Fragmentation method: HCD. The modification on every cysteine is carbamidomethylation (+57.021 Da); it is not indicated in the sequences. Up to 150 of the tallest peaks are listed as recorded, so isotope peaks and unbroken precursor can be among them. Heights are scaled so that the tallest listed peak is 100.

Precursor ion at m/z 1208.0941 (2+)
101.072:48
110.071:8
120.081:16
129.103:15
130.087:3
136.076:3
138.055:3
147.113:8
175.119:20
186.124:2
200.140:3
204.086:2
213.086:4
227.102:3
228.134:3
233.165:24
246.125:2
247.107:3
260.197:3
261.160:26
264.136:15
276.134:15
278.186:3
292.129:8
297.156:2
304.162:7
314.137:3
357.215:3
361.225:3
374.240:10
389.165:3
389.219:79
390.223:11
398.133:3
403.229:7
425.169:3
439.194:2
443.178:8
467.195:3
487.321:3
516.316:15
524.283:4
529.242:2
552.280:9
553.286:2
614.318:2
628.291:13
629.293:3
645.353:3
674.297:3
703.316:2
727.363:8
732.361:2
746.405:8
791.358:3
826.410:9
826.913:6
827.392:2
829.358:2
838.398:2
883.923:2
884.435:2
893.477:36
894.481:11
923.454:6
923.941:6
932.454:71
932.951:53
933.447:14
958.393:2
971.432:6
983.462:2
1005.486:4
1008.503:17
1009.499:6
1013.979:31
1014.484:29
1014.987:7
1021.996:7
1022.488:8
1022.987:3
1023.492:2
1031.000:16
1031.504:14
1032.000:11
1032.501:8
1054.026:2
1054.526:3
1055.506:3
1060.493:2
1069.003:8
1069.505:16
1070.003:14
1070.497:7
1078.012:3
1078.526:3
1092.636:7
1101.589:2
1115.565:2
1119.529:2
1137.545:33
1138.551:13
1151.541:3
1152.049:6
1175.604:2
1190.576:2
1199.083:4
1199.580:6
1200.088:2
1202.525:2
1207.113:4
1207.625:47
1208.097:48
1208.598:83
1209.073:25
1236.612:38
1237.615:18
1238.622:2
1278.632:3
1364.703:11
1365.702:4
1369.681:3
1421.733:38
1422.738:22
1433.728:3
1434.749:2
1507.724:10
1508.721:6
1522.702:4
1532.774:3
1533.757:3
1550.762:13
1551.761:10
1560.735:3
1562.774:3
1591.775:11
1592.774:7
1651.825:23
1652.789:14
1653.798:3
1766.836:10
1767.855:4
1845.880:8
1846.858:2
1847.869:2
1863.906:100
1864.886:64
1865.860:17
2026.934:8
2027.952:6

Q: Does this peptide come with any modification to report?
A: No modifications to list.

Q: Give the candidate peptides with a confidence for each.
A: LFQYPDTEGKVEDFTELVER - almost certain, 99%

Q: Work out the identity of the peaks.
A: 101.072 imm. Q, 120.081 imm. F, 136.076 imm. Y, 175.119 y1, 186.124 int GK, 213.086 int PD, 233.165 a2, 261.160 b2, 264.136 int QY-28, 276.134 int FQ, 292.129 int QY, 304.162 y2, 314.137 int PDT, 357.215 int KVE, 361.225 a3, 389.219 b3, 390.223 b3+i, 403.229 y3, 439.194 int FQY, 443.178 int PDTE, 516.316 y4, 524.283 a4, 552.280 b4, 553.286 b4+i, 628.291 int PDTEGK, 629.293 int PDTEGK+i, 645.353 y5, 746.405 y6, 826.410 y14^2, 826.913 y14^2+i, 883.923 y15^2, 893.477 y7, 894.481 y7+i, 923.454 y16-18^2, 923.941 y16-17^2, 932.454 y16^2, 932.951 y16^2+i, 933.447 y16^2+2i, 1005.486 y17-17^2, 1008.503 y8, 1009.499 y8+i, 1013.979 y17^2, 1014.484 y17^2+i, 1014.987 y17^2+2i, 1069.003 y18-18^2, 1069.505 y18-17^2, 1070.003 y18-17^2+i, 1070.497 y18-17^2+2i, 1078.012 y18^2, 1119.529 y9-18, 1137.545 y9, 1138.551 y9+i, 1151.541 y19^2, 1152.049 y19^2+i, 1199.083 precursor-18^2, 1199.580 precursor-18^2+i, 1200.088 precursor-18^2+2i, 1208.097 precursor^2, 1208.598 precursor^2+i, 1236.612 y10, 1237.615 y10+i, 1238.622 y10+2i, 1278.632 b11, 1364.703 y11, 1365.702 y11+i, 1421.733 y12, 1422.738 y12+i, 1522.702 b13, 1532.774 y13-18, 1533.757 y13-17, 1550.762 y13, 1551.761 y13+i, 1651.825 y14, 1766.836 y15, 1845.880 y16-18, 1846.858 y16-17, 1847.869 y16-17+i, 1863.906 y16, 2026.934 y17, 2027.952 y17+i

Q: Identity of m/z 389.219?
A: m/z 389.219 is due to b3, that is, the first 3 residues (LFQ), charge 1+.

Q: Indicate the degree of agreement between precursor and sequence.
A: Referenced to the computed m/z of 1208.0894, the error is +3.9 ppm.

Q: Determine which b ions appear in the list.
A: b2, b3, b4, b11 and b13.